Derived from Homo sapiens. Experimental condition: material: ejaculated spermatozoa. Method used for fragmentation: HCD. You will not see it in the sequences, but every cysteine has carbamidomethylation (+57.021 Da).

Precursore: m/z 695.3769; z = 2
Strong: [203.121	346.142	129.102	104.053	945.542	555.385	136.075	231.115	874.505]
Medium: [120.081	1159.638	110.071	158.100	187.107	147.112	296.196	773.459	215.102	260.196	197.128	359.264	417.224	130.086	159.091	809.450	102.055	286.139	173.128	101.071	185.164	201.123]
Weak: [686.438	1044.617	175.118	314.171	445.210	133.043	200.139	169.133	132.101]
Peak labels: 147.112 y1 +K; 260.196 y2 +I; 359.264 y3 +V; 555.385 y5 +PV; 773.459 y7 +SM; 874.505 y8 +T; 945.542 y9 +A; 1044.617 y10 +V; 1159.638 y11 +D; 231.115 b2 +MV; 346.142 b3 +D; 445.210 b4 +V; 129.102 y1-H2O; 130.086 y1-NH3; 203.121 a2; 169.133 internal-PV-CO; 187.107 internal-VD-CO; 197.128 internal-PV; 215.102 internal-VD; 286.139 internal-DVA; 296.196 internal-PVV; 314.171 internal-VDV; 104.053 imm. M
Ranked matches:
1. MVDVATSMPVVIK, probability 99%
Chemical formula: C61H108N14O18S2
Calculated mass: 1388.7407 Da
Error: -1.1 ppm
Bonds covered: 9 of 12
Source protein: Calcium-binding tyrosine phosphorylation-regulated protein (CABYR, O75952)
Protein positions: 195-207
Neutral mass: 1388.739 Da
Order taken from the database: M1-V2, S7-M8, P9-V10